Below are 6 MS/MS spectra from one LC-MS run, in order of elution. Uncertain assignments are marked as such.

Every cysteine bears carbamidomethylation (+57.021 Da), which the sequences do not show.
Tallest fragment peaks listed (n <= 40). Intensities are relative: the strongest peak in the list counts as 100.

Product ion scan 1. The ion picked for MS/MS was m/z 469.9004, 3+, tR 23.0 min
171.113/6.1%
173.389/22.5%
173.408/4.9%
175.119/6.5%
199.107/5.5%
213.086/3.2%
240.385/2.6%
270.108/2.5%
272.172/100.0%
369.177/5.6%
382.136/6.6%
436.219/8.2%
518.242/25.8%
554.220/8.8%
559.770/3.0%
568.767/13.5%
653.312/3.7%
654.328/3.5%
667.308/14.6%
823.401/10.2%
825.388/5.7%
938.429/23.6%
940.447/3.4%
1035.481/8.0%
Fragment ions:
y1 +R: 175.12
y2 +P: 272.17
y5 +HED: 653.31
y7 +TA: 825.39
y12+++: 436.22
b2 +TP: 199.11
b11++: 568.77
b11-H2O++: 559.77
a2: 171.11
int. PD: 213.09
int. PDG: 270.11
int. PDGV: 369.18
int. HED: 382.14
Putative peptide: TPDGVITAHEDPR
Conf.: probable
Other contenders: none close
Modifications: none; Protein: Deoxyguanosinetriphosphate triphosphohydrolase (dgt, A0A0D8FSV6); Order not fixed by the main ion series: D3-I6, T7-A8, H9-D11

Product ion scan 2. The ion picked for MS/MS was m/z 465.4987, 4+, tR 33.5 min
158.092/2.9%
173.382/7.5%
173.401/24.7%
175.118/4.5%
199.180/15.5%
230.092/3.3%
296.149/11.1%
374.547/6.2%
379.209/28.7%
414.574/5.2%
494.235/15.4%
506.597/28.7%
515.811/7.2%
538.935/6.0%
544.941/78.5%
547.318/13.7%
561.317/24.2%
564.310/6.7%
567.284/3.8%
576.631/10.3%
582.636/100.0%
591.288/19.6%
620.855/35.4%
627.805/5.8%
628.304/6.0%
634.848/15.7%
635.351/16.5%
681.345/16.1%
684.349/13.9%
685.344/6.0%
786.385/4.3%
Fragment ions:
y1 +R: 175.12
y3 +GF: 379.21
y4 +D: 494.24
y5 +P: 591.29
y5++: 296.15
y11++: 681.35
y12+++ +R: 506.60
y13+++ +D: 544.94
y14+++ +I: 582.64
b9++: 561.32
b9+++: 374.55
b10++ +F: 634.85
y1-NH3: 158.09
a2: 199.18
b10++ isotope: 635.35
Putative peptide: LIDRPLRPCFPDGFR
Conf.: confident
Other contenders: none close
Modifications: only the fixed ones; Protein: Polyribonucleotide nucleotidyltransferase (pnp, A0A0D8FYI0); Order not fixed by the main ion series: P5-C9, G13-F14

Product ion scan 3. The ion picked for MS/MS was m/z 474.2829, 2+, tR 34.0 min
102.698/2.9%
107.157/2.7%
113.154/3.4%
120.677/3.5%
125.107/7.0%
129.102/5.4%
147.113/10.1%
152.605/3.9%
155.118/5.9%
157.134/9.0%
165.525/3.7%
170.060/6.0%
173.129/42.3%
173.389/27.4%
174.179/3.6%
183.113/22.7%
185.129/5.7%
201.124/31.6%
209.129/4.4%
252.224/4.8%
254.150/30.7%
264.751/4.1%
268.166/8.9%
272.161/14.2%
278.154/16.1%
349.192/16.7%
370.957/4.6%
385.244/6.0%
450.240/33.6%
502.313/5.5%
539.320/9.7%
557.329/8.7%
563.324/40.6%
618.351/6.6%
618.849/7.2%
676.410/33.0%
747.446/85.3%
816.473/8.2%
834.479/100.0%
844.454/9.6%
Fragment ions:
y1 +K: 147.11
y2 +M: 278.15
y3 +A: 349.19
y4 +T: 450.24
y5 +L: 563.32
y6 +L: 676.41
y7 +A: 747.45
y8 +S: 834.48
b2 +LS: 201.12
b3 +A: 272.16
b4 +L: 385.24
y1-H2O: 129.10
y8-H2O: 816.47
b2-H2O: 183.11
b3-H2O: 254.15
a2: 173.13
int. AL-CO: 157.13
int. AL: 185.13
Putative peptide: LSALLTAMK
Conf.: confident
Other contenders: none close
Modifications: none; Protein: Methylenetetrahydrofolate reductase (metF, A0A0D8FTE4); Order not fixed by the main ion series: none

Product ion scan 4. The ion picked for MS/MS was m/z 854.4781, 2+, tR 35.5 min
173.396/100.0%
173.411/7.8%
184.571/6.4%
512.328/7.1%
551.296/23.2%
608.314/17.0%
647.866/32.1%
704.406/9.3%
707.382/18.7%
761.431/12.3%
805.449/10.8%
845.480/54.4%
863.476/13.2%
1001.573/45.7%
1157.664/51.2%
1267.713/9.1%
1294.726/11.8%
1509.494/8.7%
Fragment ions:
y8: 845.48
y10 +GV: 1001.57
y12 +GV: 1157.66
y13 +H: 1294.73
y13++: 647.87
y14++ +L: 704.41
y16++ +GG: 761.43
b6: 551.30
b7 +G: 608.31
b8 +V: 707.38
b10 +GV: 863.48
Putative peptide: VSGGLHGVGVSVVNALSR
Conf.: probable
Other contenders: none close
Modifications: none; Protein: DNA topoisomerase (ATP-hydrolyzing) (gyrBR, A0A0D8FW09); Order not fixed by the main ion series: V1-S2, G9-V10, S11-R18

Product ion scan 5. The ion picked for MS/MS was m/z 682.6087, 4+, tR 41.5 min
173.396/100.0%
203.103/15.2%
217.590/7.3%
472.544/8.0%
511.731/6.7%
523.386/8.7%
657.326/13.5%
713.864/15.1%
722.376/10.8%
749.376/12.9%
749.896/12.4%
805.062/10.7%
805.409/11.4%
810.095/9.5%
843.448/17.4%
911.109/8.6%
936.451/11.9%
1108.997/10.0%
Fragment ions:
y12++: 657.33
y13++ +I: 713.86
y14++ +A: 749.38
Putative peptide: FTQAITISPSAIAIGSCVSAIEHTPR
Conf.: possible
Other contenders: none close

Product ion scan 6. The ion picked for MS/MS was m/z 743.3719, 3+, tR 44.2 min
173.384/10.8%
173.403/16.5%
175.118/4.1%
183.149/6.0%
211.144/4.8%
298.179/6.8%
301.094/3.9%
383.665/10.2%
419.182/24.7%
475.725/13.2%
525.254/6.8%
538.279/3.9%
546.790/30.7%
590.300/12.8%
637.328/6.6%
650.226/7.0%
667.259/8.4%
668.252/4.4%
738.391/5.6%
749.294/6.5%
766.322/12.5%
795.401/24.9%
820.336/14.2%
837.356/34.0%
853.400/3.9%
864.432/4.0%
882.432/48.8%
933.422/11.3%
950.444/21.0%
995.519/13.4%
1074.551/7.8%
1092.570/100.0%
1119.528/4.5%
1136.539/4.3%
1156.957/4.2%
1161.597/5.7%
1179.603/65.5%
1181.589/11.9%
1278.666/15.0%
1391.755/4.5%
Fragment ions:
y1 +R: 175.12
y5: 637.33
y7 +GT: 795.40
y8 +S: 882.43
y9 +L: 995.52
y10 +P: 1092.57
y10++: 546.79
y11 +S: 1179.60
y11++: 590.30
y12 +V: 1278.67
y13 +L: 1391.76
b6: 667.26
b7 +V: 766.32
b8 +A: 837.36
b9 +L: 950.44
b11 +VS: 1136.54
y8-H2O: 864.43
y10-H2O: 1074.55
y10-NH3++: 538.28
y11-H2O: 1161.60
b3-H2O: 301.09
b6-NH3: 650.23
b7-NH3: 749.29
b8-NH3: 820.34
b9-NH3: 933.42
b11-NH3: 1119.53
int. PL-CO: 183.15
int. PL: 211.14
int. SPL: 298.18
Putative peptide: CSAANYVALVSPLSGTSFIDR
Conf.: confident
Other contenders: none close
Modifications: only the fixed ones; Protein: Lipoprotein LpqB (FEAC_19450, A0A0D8FST7); Order not fixed by the main ion series: C1-Y6, G15-T16, S17-D20

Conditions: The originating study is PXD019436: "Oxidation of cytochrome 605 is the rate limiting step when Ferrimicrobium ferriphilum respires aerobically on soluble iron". In terms of species, the sample is from Ferrimicrobium acidiphilum DSM 19497. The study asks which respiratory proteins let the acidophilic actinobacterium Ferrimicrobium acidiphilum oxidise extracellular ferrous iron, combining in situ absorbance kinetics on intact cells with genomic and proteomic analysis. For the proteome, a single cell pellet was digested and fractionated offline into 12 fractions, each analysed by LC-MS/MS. Protease: trypsin. MS2 spectra: HCD, acquired on Orbitrap Fusion.